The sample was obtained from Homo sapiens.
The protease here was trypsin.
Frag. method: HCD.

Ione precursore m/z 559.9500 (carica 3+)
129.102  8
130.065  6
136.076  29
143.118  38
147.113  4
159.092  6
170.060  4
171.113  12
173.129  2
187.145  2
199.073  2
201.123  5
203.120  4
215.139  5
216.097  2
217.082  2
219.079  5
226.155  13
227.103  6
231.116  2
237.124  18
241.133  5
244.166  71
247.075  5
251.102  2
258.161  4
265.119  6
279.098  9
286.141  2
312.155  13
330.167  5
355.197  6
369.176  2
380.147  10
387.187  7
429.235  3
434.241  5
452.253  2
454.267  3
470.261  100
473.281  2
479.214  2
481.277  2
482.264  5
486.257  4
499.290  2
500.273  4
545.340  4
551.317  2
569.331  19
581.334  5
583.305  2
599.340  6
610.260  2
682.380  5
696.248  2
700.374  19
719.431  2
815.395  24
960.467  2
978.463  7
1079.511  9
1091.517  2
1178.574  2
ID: GIN[+0.9840]TLVTYDMVPEPK (confidence 0.99)
Mods: deamidation on N3 | Molecular formula: C75H120N16O25S | Monoisotopic mass: 1676.8331 Da | Bond coverage: 10 of 14 | Source protein: Cytochrome c oxidase subunit 5A, mitochondrial (COX5A, P20674) | Protein positions: 73-87 | Species: Homo sapiens | Neutral mass: 1676.828 Da | Order taken from the database: G1-I2, T7-Y8, D9-M10, P12-E13
Ions assigned: 470.261 (y4); 244.166 (y2); 143.118 (a2); 136.076 (imm. Y); 815.395 (y7); 569.331 (y5); 237.124 (internal TY-CO); 226.155 (y2-H2O); 312.155 (internal IN[+0.9840]T-H2O); 171.113 (b2); 380.147 (internal TYD); 1079.511 (y9); 279.098 (internal YD); 129.102 (y1-H2O); 387.187 (b4); 265.119 (internal TY); 355.197 (y3-H2O); 227.103 (internal PE); 599.340 (b6); 482.264 (b5-H2O); 247.075 (internal DM); 581.334 (b6-H2O); 215.139 (internal TL); 330.167 (internal IN[+0.9840]T); 201.123 (internal VT); 682.380 (b7-H2O); 219.079 (internal DM-CO); 500.273 (b5); 147.113 (y1); 203.120 (internal MV-CO); 429.235 (internal N[+0.9840]TLV); 369.176 (b4-H2O); 217.082 (internal N[+0.9840]T); 479.214 (internal VTYD); 173.129 (internal VT-CO); 960.467 (b9-H2O); 231.116 (internal MV); 251.102 (internal YD-CO); 1178.574 (y10); 1091.517 (b10-H2O); 187.145 (internal TL-CO); 452.253 (y4-H2O); 199.073 (internal N[+0.9840]T-H2O); 551.317 (y5-H2O); 286.141 (b3)